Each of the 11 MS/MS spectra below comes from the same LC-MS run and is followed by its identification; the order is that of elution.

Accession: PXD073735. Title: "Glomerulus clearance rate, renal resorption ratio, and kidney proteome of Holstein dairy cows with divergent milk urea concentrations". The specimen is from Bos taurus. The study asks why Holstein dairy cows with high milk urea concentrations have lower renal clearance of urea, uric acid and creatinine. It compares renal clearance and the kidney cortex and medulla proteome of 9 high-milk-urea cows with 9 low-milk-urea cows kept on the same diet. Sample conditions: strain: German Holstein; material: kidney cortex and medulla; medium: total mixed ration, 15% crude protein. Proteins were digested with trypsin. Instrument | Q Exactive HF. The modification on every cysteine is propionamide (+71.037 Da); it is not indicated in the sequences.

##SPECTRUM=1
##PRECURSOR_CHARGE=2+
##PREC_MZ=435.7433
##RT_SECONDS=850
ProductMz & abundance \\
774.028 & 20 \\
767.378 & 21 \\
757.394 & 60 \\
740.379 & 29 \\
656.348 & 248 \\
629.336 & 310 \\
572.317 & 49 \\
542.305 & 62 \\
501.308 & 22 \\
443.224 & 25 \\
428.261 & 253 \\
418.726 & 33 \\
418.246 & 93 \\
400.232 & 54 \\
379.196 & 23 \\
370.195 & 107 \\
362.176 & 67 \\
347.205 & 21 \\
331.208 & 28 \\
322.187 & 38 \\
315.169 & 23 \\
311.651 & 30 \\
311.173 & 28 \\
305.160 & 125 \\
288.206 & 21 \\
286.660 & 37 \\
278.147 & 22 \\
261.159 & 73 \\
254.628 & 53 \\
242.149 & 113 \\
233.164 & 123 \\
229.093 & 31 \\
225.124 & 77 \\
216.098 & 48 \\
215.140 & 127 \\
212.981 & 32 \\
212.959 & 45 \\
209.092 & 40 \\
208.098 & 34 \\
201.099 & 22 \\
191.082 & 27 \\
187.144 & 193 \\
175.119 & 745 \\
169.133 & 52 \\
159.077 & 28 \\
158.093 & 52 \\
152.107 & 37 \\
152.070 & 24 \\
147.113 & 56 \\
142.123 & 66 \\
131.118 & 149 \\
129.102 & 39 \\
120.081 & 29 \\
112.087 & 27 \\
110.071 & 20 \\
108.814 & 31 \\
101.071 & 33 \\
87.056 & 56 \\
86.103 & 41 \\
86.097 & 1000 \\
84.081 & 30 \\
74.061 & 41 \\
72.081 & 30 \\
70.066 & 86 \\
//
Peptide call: LTNNPGVR
Assignment confidence: 99%
Close rivals: none
Taxon: Bos taurus
Labelled peaks: 175.12 is y1, 331.21 is y3, 428.26 is y4, 542.31 is y5, 656.35 is y6, 757.39 is y7, 215.14 is b2, 443.22 is b4, 158.09 is y1-NH3, 370.20 is y7-H2O++, 311.17 is b3-H2O, 187.14 is a2, 201.10 is NN-CO internal, 216.10 is TN internal, 229.09 is NN internal, 70.07 is imm P, 72.08 is imm V, 74.06 is imm T, 86.10 is imm L/I, 87.06 is imm N, 112.09 is imm R-NH3

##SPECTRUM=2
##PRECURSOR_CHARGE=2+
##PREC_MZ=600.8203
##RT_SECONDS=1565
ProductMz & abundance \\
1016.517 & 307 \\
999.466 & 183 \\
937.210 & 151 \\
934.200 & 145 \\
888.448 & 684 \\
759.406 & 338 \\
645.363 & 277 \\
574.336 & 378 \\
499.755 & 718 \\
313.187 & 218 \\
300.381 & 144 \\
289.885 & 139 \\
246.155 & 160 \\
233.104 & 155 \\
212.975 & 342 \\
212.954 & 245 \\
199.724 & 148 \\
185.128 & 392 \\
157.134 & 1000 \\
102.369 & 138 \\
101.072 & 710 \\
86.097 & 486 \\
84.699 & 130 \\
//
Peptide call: LAQEREADLR
Assignment confidence: 85%
Close rivals: none
Labelled peaks: 759.41 is y6, 888.45 is y7, 1016.52 is y8, 185.13 is b2, 313.19 is b3, 999.47 is y8-NH3, 499.76 is y8-H2O++, 157.13 is a2, 86.10 is imm L/I, 101.07 is imm Q

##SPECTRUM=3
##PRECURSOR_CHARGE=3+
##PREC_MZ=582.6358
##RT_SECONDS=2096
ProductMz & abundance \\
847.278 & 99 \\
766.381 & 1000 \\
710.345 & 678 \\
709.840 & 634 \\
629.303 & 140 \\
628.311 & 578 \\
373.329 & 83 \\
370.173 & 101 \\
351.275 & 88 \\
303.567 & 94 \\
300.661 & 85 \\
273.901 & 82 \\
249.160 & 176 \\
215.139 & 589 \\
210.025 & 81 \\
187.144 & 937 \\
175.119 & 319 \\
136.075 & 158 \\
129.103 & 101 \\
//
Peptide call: TIIYGNNSRPSGVPDR
Assignment confidence: 90%
Close rivals: none
Taxon: Bos taurus
Labelled peaks: 175.12 is y1, 628.31 is y12++, 709.84 is y13++, 766.38 is y14++, 215.14 is b2, 370.17 is y3-NH3, 710.35 is y7-NH3, 187.14 is a2, 136.08 is imm Y

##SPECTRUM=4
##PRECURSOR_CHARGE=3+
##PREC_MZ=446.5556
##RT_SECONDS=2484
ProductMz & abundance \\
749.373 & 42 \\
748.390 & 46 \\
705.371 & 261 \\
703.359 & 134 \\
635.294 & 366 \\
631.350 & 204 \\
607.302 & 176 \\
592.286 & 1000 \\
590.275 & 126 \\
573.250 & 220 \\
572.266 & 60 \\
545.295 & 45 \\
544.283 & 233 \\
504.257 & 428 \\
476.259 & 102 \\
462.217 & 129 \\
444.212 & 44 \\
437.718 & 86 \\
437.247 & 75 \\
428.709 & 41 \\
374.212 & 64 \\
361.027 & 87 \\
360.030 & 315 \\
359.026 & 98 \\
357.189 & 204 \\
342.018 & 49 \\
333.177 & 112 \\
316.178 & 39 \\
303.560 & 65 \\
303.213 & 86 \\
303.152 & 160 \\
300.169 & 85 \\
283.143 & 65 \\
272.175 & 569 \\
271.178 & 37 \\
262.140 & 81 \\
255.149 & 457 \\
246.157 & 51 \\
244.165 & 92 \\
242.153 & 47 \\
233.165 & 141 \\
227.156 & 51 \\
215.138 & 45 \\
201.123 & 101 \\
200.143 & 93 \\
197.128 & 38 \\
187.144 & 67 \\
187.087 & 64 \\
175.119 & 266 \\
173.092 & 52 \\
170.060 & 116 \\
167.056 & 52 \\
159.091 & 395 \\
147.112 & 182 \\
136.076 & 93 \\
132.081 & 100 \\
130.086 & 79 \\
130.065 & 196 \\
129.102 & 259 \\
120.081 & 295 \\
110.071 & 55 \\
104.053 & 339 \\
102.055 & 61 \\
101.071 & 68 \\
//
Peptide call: RAEFMLQEADK
Assignment confidence: 99%
Close rivals: none
Taxon: Bos taurus
Labelled peaks: 147.11 is y1, 262.14 is y2, 333.18 is y3, 462.22 is y4, 590.28 is y5, 703.36 is y6, 357.19 is b3, 504.26 is b4, 635.29 is b5, 748.39 is b6, 129.10 is y1-H2O, 130.09 is y1-NH3, 444.21 is y4-H2O, 572.27 is y5-H2O, 573.25 is y5-NH3, 476.26 is a4, 607.30 is a5, 101.07 is imm Q, 102.06 is imm E, 104.05 is imm M, 120.08 is imm F

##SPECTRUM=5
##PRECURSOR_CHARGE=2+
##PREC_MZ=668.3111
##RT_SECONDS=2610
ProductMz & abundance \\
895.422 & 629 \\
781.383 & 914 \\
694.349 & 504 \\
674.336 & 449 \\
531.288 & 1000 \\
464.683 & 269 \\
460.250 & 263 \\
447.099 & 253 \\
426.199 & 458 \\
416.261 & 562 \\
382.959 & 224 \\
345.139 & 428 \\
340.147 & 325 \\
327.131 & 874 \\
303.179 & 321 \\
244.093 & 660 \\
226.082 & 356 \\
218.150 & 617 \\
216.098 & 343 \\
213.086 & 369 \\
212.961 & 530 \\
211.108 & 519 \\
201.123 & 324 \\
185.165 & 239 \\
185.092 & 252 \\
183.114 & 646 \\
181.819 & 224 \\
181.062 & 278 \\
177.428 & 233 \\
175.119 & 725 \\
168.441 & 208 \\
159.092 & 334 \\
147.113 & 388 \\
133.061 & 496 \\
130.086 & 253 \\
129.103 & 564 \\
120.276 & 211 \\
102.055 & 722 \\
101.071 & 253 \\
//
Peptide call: [Gln->pyro-Glu]-QVETNSYDIQR
Assignment confidence: 99%
Close rivals: none
Taxon: Bos taurus
Labelled peaks: 175.12 is y1, 303.18 is y2, 416.26 is y3, 531.29 is y4, 694.35 is y5, 781.38 is y6, 895.42 is y7, 211.11 is b2, 340.15 is b3, 183.11 is a2, 327.13 is ETN-H2O internal, 345.14 is ETN internal, 101.07 is imm Q, 102.06 is imm E

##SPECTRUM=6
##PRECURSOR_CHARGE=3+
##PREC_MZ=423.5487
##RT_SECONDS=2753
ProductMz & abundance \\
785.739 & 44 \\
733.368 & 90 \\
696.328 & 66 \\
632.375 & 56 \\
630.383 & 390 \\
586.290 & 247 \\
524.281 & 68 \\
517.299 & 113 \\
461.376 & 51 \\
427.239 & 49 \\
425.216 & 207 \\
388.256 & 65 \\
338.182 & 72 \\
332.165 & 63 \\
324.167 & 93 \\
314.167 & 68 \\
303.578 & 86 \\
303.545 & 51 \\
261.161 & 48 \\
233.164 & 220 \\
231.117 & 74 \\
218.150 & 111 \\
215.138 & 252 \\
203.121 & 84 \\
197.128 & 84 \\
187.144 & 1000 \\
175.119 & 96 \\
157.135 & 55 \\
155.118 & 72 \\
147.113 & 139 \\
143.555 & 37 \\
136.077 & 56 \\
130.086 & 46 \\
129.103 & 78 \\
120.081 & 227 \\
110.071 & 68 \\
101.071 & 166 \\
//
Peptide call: VMTLQGDVSYR
Assignment confidence: 99%
Close rivals: none
Taxon: Bos taurus
Labelled peaks: 175.12 is y1, 338.18 is y2, 425.22 is y3, 524.28 is y4, 696.33 is y6, 231.12 is b2, 332.17 is b3, 427.24 is b4-H2O, 203.12 is a2, 101.07 is imm Q, 136.08 is imm Y

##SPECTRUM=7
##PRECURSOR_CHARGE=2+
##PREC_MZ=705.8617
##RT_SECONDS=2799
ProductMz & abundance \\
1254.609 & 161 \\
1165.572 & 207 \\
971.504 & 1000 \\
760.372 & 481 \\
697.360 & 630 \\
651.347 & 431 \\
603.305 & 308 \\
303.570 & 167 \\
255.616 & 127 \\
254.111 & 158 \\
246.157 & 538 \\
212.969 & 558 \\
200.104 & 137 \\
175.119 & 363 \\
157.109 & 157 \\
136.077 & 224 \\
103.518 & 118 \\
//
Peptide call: RNFQVDIYEAR
Assignment confidence: 90%
Close rivals: none
Taxon: Bos taurus
Labelled peaks: 175.12 is y1, 246.16 is y2, 651.35 is y5, 1254.61 is y10, 760.37 is b6, 1165.57 is b9, 157.11 is y1-H2O, 136.08 is imm Y

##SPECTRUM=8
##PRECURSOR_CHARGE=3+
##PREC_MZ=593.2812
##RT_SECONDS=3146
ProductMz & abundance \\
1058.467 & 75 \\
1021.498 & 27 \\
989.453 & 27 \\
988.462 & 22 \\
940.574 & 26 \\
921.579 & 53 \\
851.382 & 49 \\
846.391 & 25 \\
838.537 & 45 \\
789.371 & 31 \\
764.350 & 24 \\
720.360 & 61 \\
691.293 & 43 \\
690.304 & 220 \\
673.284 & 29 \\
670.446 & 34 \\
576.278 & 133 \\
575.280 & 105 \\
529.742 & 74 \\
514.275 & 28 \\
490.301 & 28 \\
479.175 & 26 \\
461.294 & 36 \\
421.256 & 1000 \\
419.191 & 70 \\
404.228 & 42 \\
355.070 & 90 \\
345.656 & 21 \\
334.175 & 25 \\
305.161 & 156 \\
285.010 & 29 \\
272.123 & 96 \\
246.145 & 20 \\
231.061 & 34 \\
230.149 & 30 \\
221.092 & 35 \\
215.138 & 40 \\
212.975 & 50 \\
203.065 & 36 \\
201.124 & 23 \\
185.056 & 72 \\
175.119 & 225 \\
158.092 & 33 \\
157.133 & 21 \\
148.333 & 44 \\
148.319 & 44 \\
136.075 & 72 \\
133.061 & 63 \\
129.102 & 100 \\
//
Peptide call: ISSCLDFEQHSRER
Assignment confidence: 90%
Close rivals: none
Taxon: Bos taurus
Labelled peaks: 175.12 is y1, 789.37 is y12++, 201.12 is b2, 575.28 is b5, 690.30 is b6, 158.09 is y1-NH3

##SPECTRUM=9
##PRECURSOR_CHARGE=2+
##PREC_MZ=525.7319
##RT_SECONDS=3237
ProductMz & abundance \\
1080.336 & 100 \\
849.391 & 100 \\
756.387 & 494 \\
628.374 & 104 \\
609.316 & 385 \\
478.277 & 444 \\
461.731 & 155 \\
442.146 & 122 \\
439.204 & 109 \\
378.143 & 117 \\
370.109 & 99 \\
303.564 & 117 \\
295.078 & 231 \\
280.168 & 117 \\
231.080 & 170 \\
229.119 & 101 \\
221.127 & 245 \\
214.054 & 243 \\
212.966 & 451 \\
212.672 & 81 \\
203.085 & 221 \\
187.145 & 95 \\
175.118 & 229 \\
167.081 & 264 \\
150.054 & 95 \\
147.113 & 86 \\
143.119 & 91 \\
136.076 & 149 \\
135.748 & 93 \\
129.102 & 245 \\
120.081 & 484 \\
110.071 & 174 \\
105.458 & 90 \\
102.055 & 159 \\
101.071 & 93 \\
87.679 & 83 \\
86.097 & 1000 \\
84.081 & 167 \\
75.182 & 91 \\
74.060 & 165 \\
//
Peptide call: M[Oxidation]M[Oxidation]FMGFVR
Assignment confidence: 99%
Close rivals: none
Taxon: Bos taurus
Labelled peaks: 175.12 is y1, 478.28 is y4, 609.32 is y5, 756.39 is y6, 295.08 is b2, 442.15 is b3, 231.08 is b2-CH4SO, 120.08 is imm F

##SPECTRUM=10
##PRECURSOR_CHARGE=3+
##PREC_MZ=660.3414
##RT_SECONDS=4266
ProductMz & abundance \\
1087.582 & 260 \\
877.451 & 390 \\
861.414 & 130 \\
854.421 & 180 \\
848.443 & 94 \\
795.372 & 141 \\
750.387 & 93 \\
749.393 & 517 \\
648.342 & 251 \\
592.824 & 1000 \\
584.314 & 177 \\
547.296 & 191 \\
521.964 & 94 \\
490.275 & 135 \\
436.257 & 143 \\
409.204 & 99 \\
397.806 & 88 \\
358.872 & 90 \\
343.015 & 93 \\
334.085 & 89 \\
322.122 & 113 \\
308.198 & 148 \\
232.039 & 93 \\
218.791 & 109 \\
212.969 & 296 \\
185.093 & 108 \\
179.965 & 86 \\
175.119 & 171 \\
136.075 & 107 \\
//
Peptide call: FCTTLSAPPLQTTGPFAR
Assignment confidence: 99%
Close rivals: none
Taxon: Bos taurus
Labelled peaks: 175.12 is y1, 490.28 is y4, 547.30 is y5, 648.34 is y6, 749.39 is y7, 877.45 is y8, 1087.58 is y10, 592.82 is y11++, 322.12 is b2, 795.37 is b7, 584.31 is y11-NH3++, 308.20 is PPL internal, 436.26 is PPLQ internal

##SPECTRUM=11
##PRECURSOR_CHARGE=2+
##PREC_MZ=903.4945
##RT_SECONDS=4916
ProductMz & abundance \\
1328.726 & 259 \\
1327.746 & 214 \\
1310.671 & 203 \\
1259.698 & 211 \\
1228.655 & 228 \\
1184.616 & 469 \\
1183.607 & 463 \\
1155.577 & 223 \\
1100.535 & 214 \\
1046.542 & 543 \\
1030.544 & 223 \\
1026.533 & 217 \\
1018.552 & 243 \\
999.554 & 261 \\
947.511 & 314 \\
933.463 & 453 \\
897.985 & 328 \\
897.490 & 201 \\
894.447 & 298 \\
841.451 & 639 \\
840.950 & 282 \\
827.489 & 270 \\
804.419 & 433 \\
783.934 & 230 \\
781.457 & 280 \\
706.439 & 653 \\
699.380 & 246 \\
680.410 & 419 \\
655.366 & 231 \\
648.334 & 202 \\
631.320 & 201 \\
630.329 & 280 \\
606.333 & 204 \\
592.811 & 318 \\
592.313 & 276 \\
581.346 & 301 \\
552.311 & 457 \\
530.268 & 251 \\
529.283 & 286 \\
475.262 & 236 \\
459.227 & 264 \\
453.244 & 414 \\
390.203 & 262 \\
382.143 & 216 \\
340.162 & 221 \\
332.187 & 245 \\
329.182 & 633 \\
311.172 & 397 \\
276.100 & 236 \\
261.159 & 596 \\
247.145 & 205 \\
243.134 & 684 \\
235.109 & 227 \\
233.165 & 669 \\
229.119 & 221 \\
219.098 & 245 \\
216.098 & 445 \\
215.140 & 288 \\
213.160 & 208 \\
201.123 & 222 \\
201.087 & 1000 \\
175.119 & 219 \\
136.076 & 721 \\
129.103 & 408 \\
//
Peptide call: QSLFATKPGGGALVFLEA
Assignment confidence: 99%
Close rivals: none
Taxon: Bos taurus
Labelled peaks: 219.10 is y2, 1030.54 is y11, 1259.70 is y13, 216.10 is b2, 329.18 is b3, 648.33 is b6, 1228.66 is b13, 1327.75 is b14, 201.09 is y2-H2O, 311.17 is b3-H2O, 459.23 is b4-NH3, 529.28 is b5-H2O, 630.33 is b6-H2O, 1026.53 is b11-H2O, 655.37 is b14-H2O++, 340.16 is PGGGA internal, 390.20 is FLE internal, 453.24 is PGGGAL internal